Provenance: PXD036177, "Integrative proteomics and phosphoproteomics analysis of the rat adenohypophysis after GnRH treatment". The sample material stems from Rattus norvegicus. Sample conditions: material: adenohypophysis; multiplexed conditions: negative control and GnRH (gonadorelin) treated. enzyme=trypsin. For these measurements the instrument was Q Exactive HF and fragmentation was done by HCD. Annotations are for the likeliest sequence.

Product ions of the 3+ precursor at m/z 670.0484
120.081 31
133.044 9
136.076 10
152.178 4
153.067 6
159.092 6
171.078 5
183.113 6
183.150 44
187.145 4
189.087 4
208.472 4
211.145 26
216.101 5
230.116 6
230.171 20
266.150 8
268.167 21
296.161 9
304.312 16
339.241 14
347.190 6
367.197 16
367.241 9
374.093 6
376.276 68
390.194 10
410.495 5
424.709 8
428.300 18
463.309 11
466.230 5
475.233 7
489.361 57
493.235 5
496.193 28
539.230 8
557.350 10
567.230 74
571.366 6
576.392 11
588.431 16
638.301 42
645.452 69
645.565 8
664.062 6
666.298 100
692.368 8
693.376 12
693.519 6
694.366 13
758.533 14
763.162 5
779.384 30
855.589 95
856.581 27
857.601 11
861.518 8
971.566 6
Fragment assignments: b4 at 666.298, y6 at 855.589, b3 at 567.230, y4 at 645.452, y1 at 376.276, y2 at 489.361, internal LP-CO at 183.150, a4 at 638.301, b5 at 779.384, b2 at 496.193, internal LP at 211.145, internal PLG at 268.167, intact tag at 230.171, y6 2+ at 428.300, y3 at 588.431, y5 at 758.533, immonium C(cam) at 133.044, a3 at 539.230
Peptide call: (tmt)-C(triox)DAVLC(cam)TLPLGVLK(tmt), 0.90
Mods: a TMT 6/10/11-plex tag on the N-terminus, trioxidation on C1, carbamidomethylation on C6 and a TMT 6/10/11-plex tag on K14; Bond coverage: 10 of 13; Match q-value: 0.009; Species: Rattus norvegicus; Precursor neutral mass: 2007.123 Da; Order not shown by the fragments: C1-D2, C6-L8